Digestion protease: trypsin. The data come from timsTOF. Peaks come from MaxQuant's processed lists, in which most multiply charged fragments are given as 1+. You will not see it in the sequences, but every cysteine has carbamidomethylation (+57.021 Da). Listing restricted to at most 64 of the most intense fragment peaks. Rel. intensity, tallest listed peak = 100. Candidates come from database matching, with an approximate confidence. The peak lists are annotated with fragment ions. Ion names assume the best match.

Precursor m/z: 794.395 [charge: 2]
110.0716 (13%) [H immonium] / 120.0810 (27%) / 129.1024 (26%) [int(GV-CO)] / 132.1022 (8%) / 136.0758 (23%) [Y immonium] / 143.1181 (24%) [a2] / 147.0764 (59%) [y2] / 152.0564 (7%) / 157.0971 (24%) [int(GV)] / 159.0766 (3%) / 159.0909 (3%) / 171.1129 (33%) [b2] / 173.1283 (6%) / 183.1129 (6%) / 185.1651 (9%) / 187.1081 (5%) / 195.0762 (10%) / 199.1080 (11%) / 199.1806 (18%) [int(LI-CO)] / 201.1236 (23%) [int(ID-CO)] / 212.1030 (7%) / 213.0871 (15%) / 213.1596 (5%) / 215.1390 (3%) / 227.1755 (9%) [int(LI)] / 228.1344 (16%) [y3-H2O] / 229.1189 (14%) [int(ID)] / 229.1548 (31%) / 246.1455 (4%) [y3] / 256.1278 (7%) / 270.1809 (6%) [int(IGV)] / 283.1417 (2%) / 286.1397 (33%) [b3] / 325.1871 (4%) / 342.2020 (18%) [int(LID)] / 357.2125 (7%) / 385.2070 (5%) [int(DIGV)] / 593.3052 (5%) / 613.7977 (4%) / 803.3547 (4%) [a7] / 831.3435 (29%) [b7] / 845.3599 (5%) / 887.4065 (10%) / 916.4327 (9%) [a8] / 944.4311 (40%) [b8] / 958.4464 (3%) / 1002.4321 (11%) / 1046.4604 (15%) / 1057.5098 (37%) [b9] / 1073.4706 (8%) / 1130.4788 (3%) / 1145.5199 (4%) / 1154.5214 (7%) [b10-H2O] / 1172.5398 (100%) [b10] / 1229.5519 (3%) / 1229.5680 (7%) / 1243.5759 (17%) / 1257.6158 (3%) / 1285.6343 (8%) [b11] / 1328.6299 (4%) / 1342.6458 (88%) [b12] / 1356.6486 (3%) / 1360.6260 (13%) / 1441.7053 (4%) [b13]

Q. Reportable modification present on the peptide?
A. No, none.

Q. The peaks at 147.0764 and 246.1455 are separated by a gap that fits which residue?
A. Here the gap is 99.0691, a match for valine (V) with its residue mass of 99.0684.

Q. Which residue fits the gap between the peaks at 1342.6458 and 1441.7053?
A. Delta = 99.0595; match: valine (V) (residue mass 99.0684).

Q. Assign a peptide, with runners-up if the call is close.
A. VADYMNHLIDIGVAG (near certain)